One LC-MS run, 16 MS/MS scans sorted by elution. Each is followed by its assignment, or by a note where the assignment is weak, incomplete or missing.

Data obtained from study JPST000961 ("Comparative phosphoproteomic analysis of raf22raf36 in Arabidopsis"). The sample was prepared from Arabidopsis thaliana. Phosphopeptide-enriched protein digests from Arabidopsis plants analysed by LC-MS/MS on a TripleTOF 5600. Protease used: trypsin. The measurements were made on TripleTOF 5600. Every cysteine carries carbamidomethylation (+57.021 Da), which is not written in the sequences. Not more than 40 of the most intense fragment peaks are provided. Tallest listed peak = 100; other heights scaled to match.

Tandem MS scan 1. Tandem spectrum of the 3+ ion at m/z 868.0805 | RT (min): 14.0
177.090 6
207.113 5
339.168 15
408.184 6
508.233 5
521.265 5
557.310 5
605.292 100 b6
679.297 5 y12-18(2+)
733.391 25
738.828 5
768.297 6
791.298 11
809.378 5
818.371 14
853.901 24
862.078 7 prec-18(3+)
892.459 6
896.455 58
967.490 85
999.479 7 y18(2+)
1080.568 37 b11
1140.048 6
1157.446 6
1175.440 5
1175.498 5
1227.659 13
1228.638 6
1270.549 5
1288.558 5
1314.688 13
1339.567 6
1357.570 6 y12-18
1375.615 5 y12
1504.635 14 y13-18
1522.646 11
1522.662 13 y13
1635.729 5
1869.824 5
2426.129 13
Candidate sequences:
  AGEALYALGAYFATTTT(+79.97)PVT(+79.97)PAKK - outside chance
  AGEALYALGAYFATTT(+79.97)TPVT(+79.97)PAKK - outside chance
  AGEALYALGAYFATTT(+79.97)T(+79.97)PVTPAKK - outside chance
  AGEALYALGAYFATT(+79.97)TT(+79.97)PVTPAKK - outside chance
Localization is not certain.

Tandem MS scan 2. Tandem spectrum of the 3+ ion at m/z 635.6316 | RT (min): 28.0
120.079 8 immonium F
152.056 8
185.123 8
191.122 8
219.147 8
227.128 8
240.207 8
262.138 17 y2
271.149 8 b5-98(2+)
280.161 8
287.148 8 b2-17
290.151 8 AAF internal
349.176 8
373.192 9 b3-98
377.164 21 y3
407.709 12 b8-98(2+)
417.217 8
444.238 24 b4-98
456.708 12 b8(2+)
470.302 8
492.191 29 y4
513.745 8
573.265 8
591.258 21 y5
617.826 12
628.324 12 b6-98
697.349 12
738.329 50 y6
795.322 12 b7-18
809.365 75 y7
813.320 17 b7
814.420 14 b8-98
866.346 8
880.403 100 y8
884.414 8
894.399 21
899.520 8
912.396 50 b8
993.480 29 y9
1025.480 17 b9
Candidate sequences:
  FRS(+79.97)APSSVLAAFVDDDK - probable

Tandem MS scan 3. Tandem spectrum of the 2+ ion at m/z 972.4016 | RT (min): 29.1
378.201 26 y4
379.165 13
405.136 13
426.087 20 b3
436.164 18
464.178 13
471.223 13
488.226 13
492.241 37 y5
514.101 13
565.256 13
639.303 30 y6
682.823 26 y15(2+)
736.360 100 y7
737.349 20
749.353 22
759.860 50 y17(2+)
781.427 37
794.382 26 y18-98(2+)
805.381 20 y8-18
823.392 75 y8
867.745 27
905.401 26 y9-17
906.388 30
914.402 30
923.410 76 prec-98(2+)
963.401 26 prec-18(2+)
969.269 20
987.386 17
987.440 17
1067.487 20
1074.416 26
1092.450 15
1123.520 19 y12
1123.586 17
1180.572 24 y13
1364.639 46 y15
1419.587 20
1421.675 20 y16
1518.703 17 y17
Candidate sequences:
  EES(+79.97)PGPSGGGSVSPFNSSGK - secure

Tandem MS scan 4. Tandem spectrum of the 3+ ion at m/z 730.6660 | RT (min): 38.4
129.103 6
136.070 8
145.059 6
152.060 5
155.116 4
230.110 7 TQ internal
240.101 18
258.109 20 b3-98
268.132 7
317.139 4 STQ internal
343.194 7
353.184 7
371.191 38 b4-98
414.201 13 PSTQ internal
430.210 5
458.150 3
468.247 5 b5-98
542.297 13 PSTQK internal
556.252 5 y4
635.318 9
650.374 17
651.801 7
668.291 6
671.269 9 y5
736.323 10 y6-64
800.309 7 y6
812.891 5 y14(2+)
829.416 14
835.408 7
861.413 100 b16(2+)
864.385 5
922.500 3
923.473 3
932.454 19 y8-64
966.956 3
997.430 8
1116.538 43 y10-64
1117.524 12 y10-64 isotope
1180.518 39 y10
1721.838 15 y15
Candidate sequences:
  TS(+79.97)SIPSTQKPSPVEDSFM(+15.99)R - uncertain
  TSS(+79.97)IPSTQKPSPVEDSFM(+15.99)R - outside chance
  T(+79.97)SSIPSTQKPSPVEDSFM(+15.99)R - outside chance
Localization is not certain.

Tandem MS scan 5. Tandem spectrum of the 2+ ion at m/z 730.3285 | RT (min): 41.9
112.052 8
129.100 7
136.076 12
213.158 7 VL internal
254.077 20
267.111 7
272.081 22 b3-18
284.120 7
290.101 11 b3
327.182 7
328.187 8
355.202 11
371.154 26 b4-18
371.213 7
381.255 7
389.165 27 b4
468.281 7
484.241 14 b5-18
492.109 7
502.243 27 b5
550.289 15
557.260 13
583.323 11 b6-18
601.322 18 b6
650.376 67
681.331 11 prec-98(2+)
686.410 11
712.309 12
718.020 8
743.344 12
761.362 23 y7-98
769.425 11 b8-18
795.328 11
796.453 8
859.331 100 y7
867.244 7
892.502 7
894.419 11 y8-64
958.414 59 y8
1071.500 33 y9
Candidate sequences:
  DSSVLVSVSS(+79.97)PM(+15.99)R - favoured
  DSSVLVSVS(+79.97)SPM(+15.99)R - outside chance
Localization is not certain.

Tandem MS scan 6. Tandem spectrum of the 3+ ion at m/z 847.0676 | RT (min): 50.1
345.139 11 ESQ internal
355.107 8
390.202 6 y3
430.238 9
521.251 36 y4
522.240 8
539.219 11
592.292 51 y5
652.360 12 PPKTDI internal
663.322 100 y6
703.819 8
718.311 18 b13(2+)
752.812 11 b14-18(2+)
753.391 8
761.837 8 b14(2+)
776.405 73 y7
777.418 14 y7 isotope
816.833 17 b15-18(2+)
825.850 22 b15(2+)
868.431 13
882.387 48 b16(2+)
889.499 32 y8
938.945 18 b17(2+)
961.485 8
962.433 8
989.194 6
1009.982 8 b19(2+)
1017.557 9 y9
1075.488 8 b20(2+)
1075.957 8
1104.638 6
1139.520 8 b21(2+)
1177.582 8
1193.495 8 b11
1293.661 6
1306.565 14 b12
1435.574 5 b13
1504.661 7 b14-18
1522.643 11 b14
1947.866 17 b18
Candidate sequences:
  DGEATT(+79.97)PPKTDIESQILAAMQSR - favoured
  DGEAT(+79.97)TPPKTDIESQILAAMQSR - outside chance
Localization is not certain.

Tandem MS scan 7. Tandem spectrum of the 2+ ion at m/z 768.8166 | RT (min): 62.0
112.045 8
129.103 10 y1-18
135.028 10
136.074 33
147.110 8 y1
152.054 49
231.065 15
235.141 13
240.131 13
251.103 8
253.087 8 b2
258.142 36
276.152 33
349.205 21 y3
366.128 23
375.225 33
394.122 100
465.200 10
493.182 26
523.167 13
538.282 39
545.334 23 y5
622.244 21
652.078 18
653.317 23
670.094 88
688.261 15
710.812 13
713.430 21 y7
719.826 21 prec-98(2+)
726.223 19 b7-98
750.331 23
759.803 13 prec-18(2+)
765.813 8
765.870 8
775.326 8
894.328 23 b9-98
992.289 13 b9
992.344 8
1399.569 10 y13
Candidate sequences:
  HDDSSDS(+79.97)PAPVTTK - uncertain
  HDDSS(+79.97)DSPAPVTTK - outside chance
  HDDS(+79.97)SDSPAPVTTK - outside chance
Localization is not certain.

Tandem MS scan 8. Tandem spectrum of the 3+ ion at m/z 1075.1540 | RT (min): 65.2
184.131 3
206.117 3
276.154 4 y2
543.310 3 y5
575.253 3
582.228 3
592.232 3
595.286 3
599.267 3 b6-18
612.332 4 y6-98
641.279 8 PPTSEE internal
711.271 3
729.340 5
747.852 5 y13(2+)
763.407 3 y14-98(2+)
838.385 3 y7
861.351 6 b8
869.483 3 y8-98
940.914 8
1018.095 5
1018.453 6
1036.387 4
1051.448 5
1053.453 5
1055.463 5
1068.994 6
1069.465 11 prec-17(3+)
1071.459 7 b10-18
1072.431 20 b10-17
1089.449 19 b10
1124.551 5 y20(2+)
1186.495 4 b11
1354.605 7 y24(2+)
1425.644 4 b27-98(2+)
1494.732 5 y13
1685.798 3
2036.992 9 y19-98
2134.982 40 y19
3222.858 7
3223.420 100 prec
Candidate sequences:
  GNWGTTEDDIPPTSEEPTTEVEKS(+79.97)PVAEK - probable

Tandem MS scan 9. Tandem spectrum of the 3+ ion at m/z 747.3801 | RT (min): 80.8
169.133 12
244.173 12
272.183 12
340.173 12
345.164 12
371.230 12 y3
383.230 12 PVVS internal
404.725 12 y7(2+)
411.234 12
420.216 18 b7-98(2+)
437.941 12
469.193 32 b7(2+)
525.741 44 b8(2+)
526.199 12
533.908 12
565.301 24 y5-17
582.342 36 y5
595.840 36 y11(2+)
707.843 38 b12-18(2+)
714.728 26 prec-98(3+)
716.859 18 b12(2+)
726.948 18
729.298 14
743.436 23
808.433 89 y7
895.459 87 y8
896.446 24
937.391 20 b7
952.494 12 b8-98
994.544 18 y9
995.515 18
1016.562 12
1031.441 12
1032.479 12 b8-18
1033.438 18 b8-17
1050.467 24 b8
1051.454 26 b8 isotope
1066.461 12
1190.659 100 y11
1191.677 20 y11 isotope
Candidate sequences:
  DRRNS(+79.97)LDIPVVSPEPNVPR - probable

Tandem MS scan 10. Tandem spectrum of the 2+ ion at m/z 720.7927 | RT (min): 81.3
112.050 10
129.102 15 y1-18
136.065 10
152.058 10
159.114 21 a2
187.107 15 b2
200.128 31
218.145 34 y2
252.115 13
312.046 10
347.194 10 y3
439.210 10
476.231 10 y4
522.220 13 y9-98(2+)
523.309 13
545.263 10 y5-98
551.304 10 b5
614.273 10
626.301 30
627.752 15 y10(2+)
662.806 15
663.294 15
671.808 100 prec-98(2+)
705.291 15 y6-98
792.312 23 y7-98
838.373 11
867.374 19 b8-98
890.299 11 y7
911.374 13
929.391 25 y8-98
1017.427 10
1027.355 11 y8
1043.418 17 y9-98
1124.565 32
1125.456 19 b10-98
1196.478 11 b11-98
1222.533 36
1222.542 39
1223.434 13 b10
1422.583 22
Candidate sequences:
  SVLNHSCS(+79.97)EEAK - probable

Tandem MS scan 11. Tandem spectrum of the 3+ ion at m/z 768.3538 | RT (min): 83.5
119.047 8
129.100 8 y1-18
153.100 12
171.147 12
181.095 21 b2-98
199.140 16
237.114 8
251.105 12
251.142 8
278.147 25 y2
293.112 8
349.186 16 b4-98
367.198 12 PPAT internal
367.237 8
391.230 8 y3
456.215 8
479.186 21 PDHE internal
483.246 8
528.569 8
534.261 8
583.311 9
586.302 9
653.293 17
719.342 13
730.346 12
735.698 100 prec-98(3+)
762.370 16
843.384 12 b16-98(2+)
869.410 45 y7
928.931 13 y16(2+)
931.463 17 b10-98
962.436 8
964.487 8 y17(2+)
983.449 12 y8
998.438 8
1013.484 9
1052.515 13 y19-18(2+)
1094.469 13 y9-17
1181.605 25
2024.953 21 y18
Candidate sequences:
  T(+79.97)PPATPGIVDYQNPDHELMK - probable

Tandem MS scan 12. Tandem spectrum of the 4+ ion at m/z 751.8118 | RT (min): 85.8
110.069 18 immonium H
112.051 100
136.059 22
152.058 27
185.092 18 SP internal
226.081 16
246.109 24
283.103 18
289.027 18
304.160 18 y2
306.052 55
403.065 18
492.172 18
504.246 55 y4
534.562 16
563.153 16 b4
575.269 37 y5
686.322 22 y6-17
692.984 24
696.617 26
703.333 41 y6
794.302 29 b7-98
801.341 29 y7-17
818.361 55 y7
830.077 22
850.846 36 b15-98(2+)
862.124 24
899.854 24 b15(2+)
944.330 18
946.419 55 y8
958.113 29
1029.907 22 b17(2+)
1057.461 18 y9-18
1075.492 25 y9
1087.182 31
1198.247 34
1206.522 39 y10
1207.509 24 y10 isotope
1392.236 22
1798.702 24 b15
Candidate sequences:
  HS(+79.97)EENQSPHHHANNVMEQDQAAEER - favoured
  HSEENQS(+79.97)PHHHANNVMEQDQAAEER - outside chance
Localization is not certain.

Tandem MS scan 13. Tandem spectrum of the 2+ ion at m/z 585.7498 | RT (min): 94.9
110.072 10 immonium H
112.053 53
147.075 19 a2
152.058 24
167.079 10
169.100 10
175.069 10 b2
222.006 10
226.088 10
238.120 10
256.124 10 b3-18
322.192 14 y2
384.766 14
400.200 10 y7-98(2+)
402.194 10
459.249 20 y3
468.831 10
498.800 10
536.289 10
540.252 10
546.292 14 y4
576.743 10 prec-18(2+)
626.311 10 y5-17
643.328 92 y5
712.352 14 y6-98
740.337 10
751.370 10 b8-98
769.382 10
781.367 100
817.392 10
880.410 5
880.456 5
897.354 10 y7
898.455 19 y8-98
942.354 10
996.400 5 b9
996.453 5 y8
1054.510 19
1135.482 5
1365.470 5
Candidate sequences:
  SSVSS(+79.97)PSHFR - probable

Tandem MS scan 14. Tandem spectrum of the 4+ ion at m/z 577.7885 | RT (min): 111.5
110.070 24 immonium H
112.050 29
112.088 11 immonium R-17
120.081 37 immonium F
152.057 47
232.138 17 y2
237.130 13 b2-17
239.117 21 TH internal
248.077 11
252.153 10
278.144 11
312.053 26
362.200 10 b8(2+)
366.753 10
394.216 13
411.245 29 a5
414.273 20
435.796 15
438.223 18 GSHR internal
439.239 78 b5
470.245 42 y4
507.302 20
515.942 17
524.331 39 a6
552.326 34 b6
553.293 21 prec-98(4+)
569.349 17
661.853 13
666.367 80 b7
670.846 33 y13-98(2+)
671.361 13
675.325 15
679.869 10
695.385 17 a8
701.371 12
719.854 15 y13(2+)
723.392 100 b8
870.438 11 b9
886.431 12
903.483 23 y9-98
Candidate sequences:
  RPAGGLNGFGSHRPAS(+79.97)PVTHGR - probable

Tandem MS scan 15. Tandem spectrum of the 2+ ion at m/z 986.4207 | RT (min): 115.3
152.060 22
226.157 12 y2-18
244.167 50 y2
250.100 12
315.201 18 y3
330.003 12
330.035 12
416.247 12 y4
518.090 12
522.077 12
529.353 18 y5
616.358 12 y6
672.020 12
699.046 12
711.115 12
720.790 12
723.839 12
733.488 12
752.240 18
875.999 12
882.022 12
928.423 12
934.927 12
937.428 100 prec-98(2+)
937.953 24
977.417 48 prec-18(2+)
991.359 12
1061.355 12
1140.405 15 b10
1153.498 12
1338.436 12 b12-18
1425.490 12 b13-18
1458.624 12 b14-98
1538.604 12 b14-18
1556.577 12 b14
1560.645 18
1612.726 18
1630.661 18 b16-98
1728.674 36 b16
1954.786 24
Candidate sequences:
  (+42.01)-ASENNGSRS(+79.97)DSESITAPK - outside chance
  (+42.01)-ASENNGS(+79.97)RSDSESITAPK - outside chance
  (+42.01)-AS(+79.97)ENNGSRSDSESITAPK - outside chance
  (+42.01)-ASENNGSRSDS(+79.97)ESITAPK - outside chance
Localization is not certain.

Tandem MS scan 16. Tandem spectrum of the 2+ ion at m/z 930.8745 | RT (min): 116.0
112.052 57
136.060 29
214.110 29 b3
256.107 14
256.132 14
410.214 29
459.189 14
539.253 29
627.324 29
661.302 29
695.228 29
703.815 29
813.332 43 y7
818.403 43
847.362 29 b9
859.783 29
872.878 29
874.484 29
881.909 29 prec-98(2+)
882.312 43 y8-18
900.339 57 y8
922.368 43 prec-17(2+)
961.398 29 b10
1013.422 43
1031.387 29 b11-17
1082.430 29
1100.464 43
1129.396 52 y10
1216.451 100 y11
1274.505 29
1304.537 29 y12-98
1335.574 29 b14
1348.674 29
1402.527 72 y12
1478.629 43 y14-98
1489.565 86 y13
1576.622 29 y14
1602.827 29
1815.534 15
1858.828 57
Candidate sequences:
  AAAASSWSDNSGTESS(+79.97)PR - favoured
  AAAASSWSDNSGTES(+79.97)SPR - outside chance
Localization is not certain.